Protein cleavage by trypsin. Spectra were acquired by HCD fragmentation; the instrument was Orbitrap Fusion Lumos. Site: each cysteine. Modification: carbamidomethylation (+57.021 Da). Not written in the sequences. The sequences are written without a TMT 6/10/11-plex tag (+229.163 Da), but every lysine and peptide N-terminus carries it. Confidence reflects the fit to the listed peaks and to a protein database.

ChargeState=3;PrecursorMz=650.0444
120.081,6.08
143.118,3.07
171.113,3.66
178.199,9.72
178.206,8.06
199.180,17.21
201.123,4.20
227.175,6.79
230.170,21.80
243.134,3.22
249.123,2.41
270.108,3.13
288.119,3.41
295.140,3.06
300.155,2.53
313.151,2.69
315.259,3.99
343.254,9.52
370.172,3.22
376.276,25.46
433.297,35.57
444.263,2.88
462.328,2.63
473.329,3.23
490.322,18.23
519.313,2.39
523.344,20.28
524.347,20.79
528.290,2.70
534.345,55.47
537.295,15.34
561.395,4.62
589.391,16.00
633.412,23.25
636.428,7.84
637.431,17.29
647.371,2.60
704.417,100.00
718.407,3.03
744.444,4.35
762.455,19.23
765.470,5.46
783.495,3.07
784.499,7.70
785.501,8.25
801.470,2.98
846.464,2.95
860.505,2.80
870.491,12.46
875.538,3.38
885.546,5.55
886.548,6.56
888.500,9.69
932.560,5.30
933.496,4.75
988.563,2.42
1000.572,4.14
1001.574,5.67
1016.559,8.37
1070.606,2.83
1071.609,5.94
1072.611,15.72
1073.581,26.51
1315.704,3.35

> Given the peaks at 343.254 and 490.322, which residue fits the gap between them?
The distance between the peaks is 147.068, which fits the residue mass of phenylalanine (F), 147.068.

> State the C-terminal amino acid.
Lysine, K.

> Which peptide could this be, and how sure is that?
{"LFVDPSQGLEVTGK": 0.99}

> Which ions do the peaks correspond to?
120.08: imm(F); 143.12: int GL-CO; 171.11: int GL; 201.12: int VT; 230.17: whole tag; 243.13: int LE; 295.14: int PSQ-H2O; 300.16: int GLE; 313.15: int PSQ; 315.26: a1; 343.25: b1; 370.17: int PSQG; 376.28: y1; 433.30: y2; 462.33: a2; 490.32: b2; 534.35: y3; 561.40: a3; 589.39: b3; 633.41: y4; 704.42: b4; 744.44: y5-H2O; 762.46: y5; 801.47: b5; 860.51: a6; 870.49: b6-H2O; 875.54: y6; 888.50: b6; 932.56: y7; 988.56: a7; 1016.56: b7; 1073.58: b8; 1315.70: b10